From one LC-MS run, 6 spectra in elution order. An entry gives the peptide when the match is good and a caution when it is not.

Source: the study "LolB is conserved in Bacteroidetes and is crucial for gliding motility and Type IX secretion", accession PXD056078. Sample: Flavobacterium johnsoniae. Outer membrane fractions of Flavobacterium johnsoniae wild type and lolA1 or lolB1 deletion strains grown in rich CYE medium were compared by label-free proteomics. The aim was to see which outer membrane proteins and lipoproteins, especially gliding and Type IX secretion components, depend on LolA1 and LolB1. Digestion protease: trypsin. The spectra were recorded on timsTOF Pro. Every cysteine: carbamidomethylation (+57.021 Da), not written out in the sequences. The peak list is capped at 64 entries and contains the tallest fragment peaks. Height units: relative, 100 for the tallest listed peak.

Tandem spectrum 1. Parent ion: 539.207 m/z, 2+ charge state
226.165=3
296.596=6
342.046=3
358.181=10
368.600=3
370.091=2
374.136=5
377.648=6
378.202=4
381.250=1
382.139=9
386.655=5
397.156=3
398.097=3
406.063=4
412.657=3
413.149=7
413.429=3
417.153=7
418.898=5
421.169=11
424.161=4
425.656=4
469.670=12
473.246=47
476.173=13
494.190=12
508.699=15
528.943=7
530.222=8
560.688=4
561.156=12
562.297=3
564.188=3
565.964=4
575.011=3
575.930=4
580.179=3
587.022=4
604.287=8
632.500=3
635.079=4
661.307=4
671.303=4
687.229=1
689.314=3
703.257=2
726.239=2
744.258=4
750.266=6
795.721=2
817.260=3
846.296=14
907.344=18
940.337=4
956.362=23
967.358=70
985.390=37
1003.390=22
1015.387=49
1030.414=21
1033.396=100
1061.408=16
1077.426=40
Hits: no peptide assigned

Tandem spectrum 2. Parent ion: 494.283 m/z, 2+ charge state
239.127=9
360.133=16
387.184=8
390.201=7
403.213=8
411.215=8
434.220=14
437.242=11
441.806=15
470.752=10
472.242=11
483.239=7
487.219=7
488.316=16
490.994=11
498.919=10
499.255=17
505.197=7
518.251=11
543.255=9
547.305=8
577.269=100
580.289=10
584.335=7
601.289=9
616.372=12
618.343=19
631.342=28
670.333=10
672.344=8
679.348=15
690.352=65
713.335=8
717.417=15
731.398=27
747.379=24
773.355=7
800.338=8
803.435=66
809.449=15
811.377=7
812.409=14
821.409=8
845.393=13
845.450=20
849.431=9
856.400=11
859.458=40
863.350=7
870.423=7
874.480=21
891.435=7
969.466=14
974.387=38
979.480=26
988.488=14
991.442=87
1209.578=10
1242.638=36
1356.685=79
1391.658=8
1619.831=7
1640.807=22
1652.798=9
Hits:
  IALISSNNR	90%
Residues the ladder does not order: S5-R9
Matched peaks:
ion	m/z
y5	577.27
y7	803.44
y6	690.35
y8	874.48
y6-H2O	672.34

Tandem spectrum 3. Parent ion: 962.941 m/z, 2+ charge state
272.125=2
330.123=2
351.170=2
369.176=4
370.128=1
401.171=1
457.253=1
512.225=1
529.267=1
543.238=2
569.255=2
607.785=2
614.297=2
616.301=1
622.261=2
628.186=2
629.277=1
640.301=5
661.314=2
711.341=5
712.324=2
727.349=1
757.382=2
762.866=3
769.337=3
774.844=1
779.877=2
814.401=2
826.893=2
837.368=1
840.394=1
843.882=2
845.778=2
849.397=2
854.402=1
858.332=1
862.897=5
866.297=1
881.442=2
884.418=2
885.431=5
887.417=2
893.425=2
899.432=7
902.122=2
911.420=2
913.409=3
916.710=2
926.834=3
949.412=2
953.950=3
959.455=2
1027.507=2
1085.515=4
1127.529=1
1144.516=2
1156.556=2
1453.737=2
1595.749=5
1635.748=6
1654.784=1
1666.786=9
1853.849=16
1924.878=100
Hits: none found

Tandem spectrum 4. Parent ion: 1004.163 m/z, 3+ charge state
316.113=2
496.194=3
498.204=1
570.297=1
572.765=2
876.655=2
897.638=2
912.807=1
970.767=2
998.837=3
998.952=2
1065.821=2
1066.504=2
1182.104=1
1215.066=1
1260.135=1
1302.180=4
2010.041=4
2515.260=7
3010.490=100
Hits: not identified

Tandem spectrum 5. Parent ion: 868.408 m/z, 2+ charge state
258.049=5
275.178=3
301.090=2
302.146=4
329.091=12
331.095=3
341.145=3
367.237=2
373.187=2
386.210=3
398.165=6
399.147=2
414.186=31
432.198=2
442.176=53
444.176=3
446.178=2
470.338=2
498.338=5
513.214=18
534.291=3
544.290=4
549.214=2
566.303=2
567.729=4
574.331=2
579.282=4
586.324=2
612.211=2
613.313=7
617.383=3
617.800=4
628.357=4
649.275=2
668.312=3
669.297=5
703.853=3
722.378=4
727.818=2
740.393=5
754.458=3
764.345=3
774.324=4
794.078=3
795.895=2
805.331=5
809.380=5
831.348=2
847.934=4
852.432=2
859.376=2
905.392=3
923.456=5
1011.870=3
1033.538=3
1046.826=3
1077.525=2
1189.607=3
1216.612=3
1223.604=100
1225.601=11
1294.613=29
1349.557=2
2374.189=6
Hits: unidentified

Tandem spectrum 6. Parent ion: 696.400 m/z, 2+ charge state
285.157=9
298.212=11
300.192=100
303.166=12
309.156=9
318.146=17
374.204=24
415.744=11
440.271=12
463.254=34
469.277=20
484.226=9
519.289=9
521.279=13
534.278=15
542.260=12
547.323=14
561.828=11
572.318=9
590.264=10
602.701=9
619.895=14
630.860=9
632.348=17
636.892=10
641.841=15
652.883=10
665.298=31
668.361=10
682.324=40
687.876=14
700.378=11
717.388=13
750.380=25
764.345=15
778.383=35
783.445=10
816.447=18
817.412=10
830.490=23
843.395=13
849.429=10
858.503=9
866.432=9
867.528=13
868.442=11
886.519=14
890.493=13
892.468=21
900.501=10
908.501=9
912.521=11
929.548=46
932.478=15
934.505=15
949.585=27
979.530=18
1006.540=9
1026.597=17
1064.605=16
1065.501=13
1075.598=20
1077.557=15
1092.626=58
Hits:
  VYLSVIEKERR	35%
Matched peaks:
ion	m/z
y7	929.55
b4	463.25
y6	830.49
y5	717.39
y6 2+	415.74
y5-NH3	700.38
y7-NH3	912.52